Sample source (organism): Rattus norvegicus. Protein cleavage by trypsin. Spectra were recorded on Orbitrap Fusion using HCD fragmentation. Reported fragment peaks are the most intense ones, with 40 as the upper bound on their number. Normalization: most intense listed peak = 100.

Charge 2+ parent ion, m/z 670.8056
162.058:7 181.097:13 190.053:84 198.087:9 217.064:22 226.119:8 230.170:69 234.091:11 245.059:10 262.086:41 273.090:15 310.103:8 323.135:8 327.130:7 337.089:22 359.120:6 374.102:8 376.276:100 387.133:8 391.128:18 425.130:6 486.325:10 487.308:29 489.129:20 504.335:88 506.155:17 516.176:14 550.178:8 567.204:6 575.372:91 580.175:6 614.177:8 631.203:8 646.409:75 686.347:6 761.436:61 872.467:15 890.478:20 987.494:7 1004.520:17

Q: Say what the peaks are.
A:
y(1) +K[+229.1629]: 376.276
y(2) +Q: 504.335
y(3) +A: 575.372
y(4) +A: 646.409
y(5) +D: 761.436
y(6) +E: 890.478
y(7) +N: 1004.520
b(1) +[+42.0106]-M[+15.9949]: 190.053
b(2) +M[+15.9949]: 337.089
b(4) +NE: 580.175
y(2)-H2O: 486.325
y(2)-NH3: 487.308
y(6)-H2O: 872.467
y(7)-NH3: 987.494
b(2)-CH4SO: 273.090
b(3)-CH4SO: 387.133
b(4)-CH4SO: 516.176
b(5)-CH4SO: 631.203
a(1): 162.058
internal-M[+15.9949]N-CO: 234.091
internal-M[+15.9949]N: 262.086
internal-NED: 359.120
internal-M[+15.9949]NE: 391.128
internal-M[+15.9949]NED: 506.155
cleaved tag: 230.170

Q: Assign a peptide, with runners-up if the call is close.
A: [+42.0106]-M[+15.9949]M[+15.9949]NEDAAQK[+229.1629] [99%]

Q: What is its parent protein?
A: Ankyrin 2 (Ank2, F1M5N3), residues 1 to 9.